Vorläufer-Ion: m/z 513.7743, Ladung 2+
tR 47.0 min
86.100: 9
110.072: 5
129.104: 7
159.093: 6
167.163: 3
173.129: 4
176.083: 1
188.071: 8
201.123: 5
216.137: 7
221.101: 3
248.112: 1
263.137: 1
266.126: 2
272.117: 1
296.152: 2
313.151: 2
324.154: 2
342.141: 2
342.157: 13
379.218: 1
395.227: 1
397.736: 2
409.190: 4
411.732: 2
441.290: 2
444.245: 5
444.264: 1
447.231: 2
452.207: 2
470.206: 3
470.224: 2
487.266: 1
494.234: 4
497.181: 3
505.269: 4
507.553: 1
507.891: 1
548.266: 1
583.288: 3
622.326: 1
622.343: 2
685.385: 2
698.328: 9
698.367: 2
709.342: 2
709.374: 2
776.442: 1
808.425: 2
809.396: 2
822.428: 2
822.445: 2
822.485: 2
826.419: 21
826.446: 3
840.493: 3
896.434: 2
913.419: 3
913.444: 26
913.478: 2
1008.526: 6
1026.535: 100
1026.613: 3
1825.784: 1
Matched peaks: 342.157 = y2 +HW; 470.206 = y3 +Q; 583.288 = y4 +I; 698.328 = y5 +D; 826.419 = y6 +K; 913.444 = y7 +S; 201.123 = b2 +LS; 444.245 = b4 +KD; 685.385 = b6 +IQ; 822.445 = b7 +H; 411.732 = b7++; 808.425 = y6-H2O; 809.396 = y6-NH3; 896.434 = y7-NH3; 173.129 = a2; 1026.535 = precursor; 494.234 = int. DIQH; 110.072 = imm(H); 159.093 = imm(W)
Peptide: LSKDIQHW
Certainty: confident
Elemental formula: C47H71N13O13; Calculated mass: 1025.5294 Da; Intensity explained: 65%; Bond coverage: 7 of 7; Protein's organism: Homo sapiens; Order not fixed by the main ion series: none

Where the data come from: The sample was sourced from Homo sapiens. Sample conditions: strain: LCL 721.220; material: B-lymphoblast cell line; genotype: HLA-B*44:05 with tapasin; extract: MHC class I immunoaffinity purified peptides, acid eluted; fraction: 1. Protease digestion: not performed. Instrument: TripleTOF 5600.